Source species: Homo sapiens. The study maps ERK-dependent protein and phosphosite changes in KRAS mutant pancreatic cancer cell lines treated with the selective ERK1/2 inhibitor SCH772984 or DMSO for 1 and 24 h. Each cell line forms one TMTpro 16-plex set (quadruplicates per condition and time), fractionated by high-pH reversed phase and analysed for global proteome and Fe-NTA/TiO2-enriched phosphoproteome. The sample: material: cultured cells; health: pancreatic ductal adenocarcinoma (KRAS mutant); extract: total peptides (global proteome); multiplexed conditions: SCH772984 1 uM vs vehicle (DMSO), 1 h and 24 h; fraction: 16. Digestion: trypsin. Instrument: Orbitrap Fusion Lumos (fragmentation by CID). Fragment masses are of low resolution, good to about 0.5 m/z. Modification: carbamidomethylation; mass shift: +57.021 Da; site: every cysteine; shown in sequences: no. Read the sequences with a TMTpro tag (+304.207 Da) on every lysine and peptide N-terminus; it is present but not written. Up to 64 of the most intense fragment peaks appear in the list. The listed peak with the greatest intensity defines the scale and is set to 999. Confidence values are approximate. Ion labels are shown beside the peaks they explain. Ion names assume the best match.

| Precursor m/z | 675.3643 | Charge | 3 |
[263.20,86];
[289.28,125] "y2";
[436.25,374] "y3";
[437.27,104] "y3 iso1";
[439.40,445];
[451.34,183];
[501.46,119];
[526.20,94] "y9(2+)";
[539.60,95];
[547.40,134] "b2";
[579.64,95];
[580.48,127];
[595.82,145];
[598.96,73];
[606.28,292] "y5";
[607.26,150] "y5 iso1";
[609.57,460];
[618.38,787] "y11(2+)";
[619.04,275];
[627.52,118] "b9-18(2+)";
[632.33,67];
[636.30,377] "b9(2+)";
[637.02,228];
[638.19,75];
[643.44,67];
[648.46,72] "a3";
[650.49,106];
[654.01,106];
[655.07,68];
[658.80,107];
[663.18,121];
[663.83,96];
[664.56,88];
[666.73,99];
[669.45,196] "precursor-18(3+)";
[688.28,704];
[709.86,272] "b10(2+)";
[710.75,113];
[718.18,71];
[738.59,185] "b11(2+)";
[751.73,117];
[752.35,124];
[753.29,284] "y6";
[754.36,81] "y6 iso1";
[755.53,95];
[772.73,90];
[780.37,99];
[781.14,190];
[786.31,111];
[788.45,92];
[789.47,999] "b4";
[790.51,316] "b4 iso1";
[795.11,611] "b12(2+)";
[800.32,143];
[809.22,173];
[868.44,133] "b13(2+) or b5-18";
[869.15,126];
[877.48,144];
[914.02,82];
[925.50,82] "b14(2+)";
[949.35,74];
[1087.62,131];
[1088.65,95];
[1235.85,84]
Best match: EIELPSGQLM(ox)GLFNR
Confidence: secure
Lower-ranked matches: none
Modified residues: oxidation on M10; Chemical formula: C83[13C]7H147N21[15N]2O27S; Calculated monoisotopic mass: 2023.0733 Da; Precursor mass error: -1.1 ppm; Share of listed intensity explained: 48%; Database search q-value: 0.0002; Species: Homo sapiens; Measured neutral mass: 2023.071 Da